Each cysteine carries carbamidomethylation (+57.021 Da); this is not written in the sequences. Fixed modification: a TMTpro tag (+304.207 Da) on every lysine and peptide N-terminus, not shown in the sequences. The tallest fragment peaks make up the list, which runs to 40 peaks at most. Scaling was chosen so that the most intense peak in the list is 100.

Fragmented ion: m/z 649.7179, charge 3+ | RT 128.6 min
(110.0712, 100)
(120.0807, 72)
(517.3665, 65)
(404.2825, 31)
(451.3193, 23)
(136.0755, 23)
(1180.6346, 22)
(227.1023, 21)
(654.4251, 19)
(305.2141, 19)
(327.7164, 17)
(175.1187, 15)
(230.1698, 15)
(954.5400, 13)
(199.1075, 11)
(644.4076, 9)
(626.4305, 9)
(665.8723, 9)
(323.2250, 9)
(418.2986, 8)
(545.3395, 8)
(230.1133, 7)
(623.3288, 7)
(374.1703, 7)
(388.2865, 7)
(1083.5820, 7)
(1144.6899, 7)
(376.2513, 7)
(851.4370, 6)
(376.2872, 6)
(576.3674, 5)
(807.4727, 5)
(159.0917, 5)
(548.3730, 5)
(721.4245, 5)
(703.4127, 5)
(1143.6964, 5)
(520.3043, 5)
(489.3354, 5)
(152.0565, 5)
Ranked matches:
1. VLHIPEFYVGSILR 0.99
Modifications: only the fixed ones
Calculated mass: 1946.1314 Da
Precursor mass error: +0.2 ppm
Intensity explained: 76%
Bonds covered: 10 of 13
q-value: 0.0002
Source protein: Large ribosomal subunit protein bL19m (MRPL19, P49406)
Position in protein: 105-118
Peaks accounted for: [(175.1187, "y1"), (545.3395, "y5"), (644.4076, "y6"), (807.4727, "y7"), (954.5400, "y8"), (1083.5820, "y9"), (1180.6346, "y10"), (404.2825, "b1"), (517.3665, "b2"), (654.4251, "b3"), (327.7164, "b3++"), (376.2872, "a1"), (626.4305, "a3"), (199.1075, "internal-PE-CO"), (227.1023, "internal-PE"), (374.1703, "internal-PEF"), (110.0712, "imm(H)"), (120.0807, "imm(F)"), (136.0755, "imm(Y)"), (305.2141, "whole tag")]

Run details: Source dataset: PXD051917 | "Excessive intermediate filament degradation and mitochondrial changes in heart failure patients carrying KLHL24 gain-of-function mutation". The origin of the sample is Homo sapiens. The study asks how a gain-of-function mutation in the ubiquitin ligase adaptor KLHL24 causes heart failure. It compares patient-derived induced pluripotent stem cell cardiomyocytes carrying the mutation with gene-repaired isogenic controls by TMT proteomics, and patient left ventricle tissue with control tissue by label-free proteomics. The digesting enzyme was trypsin. Acquired on Orbitrap Exploris 480 with HCD.